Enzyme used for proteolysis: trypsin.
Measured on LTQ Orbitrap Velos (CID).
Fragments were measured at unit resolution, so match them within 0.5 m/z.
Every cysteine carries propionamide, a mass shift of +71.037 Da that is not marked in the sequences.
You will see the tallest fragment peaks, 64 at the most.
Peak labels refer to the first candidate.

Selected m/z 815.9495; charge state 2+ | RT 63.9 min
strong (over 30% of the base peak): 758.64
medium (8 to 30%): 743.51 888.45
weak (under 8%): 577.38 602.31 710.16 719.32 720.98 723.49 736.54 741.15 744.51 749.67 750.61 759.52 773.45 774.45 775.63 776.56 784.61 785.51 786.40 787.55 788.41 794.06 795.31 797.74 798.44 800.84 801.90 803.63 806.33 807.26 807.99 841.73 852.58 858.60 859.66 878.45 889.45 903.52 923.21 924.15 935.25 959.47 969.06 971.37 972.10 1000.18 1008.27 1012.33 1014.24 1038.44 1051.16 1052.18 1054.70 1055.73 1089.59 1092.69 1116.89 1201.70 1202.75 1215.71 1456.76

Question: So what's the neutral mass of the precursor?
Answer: From (m/z − 1.00728) × 2 we get 1629.884 Da.

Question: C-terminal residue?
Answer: R = arginine.

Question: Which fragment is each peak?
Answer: y7 = 743.51, y10 = 1054.70, y11 = 1201.70, y14++ = 758.64, b7 = 773.45, b8 = 888.45, y7 isotope = 744.51, b7 isotope = 774.45, b8 isotope = 889.45, y10 isotope = 1055.73

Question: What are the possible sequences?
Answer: DGTRFPVDLTIAGIR
P(correct): 99%